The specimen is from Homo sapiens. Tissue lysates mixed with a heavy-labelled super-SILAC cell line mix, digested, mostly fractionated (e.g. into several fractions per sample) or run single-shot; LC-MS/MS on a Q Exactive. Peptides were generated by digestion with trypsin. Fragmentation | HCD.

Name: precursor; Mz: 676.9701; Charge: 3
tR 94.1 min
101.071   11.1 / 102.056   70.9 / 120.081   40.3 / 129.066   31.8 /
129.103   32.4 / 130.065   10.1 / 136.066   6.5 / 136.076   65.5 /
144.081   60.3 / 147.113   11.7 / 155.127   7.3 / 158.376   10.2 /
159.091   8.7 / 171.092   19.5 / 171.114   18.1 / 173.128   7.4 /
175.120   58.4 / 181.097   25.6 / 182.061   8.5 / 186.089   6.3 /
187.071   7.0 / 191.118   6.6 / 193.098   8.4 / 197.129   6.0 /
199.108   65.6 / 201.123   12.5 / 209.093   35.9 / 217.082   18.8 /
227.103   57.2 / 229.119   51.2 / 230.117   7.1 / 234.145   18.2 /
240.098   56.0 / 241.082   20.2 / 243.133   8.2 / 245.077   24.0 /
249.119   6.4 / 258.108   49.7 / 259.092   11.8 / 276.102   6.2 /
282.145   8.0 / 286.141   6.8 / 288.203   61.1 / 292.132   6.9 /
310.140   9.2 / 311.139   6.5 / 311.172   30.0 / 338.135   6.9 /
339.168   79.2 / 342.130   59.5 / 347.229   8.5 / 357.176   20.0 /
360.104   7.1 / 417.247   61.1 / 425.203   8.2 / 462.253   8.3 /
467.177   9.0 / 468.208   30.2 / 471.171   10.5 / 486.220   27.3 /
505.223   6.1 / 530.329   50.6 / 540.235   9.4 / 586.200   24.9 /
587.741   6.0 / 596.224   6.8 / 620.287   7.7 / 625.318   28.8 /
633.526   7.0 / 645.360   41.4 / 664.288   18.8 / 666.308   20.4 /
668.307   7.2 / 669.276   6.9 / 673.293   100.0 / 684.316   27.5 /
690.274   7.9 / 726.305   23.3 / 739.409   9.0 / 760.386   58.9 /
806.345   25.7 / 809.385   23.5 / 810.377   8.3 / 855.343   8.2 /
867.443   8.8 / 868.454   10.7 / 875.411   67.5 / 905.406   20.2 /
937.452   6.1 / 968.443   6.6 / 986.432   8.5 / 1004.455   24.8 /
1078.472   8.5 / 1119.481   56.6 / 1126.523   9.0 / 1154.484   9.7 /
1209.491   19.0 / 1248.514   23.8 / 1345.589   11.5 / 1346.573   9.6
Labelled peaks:
- 175.12: y1
- 288.20: y2
- 417.25: y3
- 530.33: y4
- 645.36: y5
- 760.39: y6
- 875.41: y7
- 1004.46: y8
- 1119.48: y9
- 1248.51: y10
- 1345.59: y11
- 673.29: y11^2+
- 258.11: b2
- 357.18: b3
- 486.22: b4
- 684.32: b6
- 1154.48: b10
- 986.43: y8-18
- 664.29: y11-18^2+
- 240.10: b2-18
- 241.08: b2-17
- 339.17: b3-18
- 468.21: b4-18
- 666.31: b6-18
- 102.06: a1
- 230.12: a2
- 171.11: internal PT-28
- 181.10: internal PT-18
- 199.11: internal PT
- 201.12: internal VE-28
- 217.08: internal ED-28
- 229.12: internal VE
- 243.13: internal IE
- 245.08: internal ED
- 342.13: internal PED
- 360.10: internal DED
- 425.20: internal EPTP
- 471.17: internal PEDE
- 586.20: internal PEDED
- 669.28: internal PTPEDE
- 101.07: imm. Q
Matches:
#1 EQVEPTPEDEDDDIELR [very high]
PTMs: none | Calculated monoisotopic mass: 2027.8807 Da | Share of listed intensity explained: 62% | Bonds covered: 14 of 16 | Source protein: Retrotransposon-derived protein PEG10 (PEG10, Q86TG7) | Measured neutral mass: 2027.888 Da | Residues whose order the peaks leave open: E1-Q2, P5-T6
Likely also present: EPEEELYDLSK (2+, m/z 676.32): y1 147.11, b2 227.10, y2 234.15, y3 347.23, y4 462.25, y5 625.32, y7 867.44